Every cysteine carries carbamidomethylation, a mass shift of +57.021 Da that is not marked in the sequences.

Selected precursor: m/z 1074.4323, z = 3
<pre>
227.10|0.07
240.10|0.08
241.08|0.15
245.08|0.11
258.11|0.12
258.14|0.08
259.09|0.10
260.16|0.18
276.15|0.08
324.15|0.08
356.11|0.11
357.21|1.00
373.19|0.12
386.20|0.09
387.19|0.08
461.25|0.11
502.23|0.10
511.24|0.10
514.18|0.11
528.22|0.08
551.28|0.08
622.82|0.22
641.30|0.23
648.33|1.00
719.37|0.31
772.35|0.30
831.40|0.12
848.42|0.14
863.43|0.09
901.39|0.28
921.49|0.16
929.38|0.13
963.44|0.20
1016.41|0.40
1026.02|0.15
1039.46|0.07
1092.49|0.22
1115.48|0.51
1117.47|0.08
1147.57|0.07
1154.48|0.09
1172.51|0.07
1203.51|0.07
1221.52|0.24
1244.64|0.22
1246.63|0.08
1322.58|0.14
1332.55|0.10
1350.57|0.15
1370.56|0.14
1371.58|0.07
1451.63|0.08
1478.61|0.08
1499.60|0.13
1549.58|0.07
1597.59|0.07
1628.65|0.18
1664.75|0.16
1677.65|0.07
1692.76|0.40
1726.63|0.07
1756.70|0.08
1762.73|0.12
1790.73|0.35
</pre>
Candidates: {"QREMLMEDVGS(ph)EEEQEEEDEAPFQEK": 0.90}
Modifications: phosphorylation on S11 | Formula: C128H198N33O58PS2 | Intensity explained: 53% | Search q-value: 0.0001
Peak labels: 240.10 = internal EQ-H2O; 241.08 = internal EE-H2O; 245.08 = internal ED; 258.11 = internal EQ; 258.14 = y2-H2O+; 259.09 = internal EE; 276.15 = y2+; 373.19 = internal PFQ; 386.20 = y3-H2O+; 387.19 = y3-NH3+; 502.23 = internal PFQE; 528.22 = b4-NH3+; 551.28 = y4+; 641.30 = b5-NH3+; 648.33 = y5+; 719.37 = y6+; 772.35 = b6-NH3+; 831.40 = y7-NH3+; 848.42 = y7+; 901.39 = b7-NH3+; 963.44 = y8+; 1016.41 = b8-NH3+; 1092.49 = y9+; 1115.48 = b9-NH3+; 1172.51 = b10-NH3+; 1203.51 = y10-H2O+; 1221.52 = y10+; 1332.55 = y11-H2O+; 1350.57 = y11+; 1478.61 = y12+; 1597.59 = b13-NH3+; 1726.63 = b14-NH3+

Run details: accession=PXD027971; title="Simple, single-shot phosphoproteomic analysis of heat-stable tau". Species listed for the study: Macaca mulatta and Rattus norvegicus. The sample: material: dorsolateral prefrontal cortex; time: 25.3 years of age; age group: aged; extract: heat-stable fraction, TiO2 phosphopeptide enrichment. The sample was digested using trypsin. Recorded on Q Exactive.